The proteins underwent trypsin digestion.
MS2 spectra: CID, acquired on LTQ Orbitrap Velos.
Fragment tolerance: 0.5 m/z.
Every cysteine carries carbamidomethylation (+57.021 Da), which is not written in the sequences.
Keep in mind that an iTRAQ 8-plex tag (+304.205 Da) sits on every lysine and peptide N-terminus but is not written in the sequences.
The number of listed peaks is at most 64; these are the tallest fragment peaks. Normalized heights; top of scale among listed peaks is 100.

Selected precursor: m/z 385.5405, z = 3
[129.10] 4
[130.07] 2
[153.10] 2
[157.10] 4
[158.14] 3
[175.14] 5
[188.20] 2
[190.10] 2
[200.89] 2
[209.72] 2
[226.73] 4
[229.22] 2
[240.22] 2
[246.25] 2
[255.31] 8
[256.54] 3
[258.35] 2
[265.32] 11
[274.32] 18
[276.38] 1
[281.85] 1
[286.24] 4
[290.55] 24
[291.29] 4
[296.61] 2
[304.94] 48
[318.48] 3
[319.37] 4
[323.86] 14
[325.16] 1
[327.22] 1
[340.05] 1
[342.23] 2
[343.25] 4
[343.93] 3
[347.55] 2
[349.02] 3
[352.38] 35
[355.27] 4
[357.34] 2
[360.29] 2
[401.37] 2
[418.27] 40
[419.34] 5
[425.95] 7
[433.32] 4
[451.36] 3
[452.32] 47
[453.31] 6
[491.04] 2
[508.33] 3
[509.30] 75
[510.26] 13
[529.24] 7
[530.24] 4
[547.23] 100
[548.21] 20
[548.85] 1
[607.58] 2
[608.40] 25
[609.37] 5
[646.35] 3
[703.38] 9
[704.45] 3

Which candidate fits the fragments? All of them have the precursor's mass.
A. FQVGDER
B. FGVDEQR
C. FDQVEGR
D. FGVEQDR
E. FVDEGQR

Select D (FGVEQDR).

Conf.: 99%
Ions assigned: 547.23 = y4, 509.30 = b2, 304.94 = b3++, 452.32 = b1, 418.27 = y3, 352.38 = y6++, 608.40 = b3, 548.21 = y4 M+1, 274.32 = y4++, 323.86 = y5++, 510.26 = b2 M+1, 265.32 = y4-H2O++, 703.38 = y6, 529.24 = y4-H2O, 453.31 = b1 M+1, 609.37 = b3 M+1, 419.34 = y3 M+1, 175.14 = y1, 157.10 = y1-H2O, 433.32 = b5++, 646.35 = y5, 704.45 = y6 M+1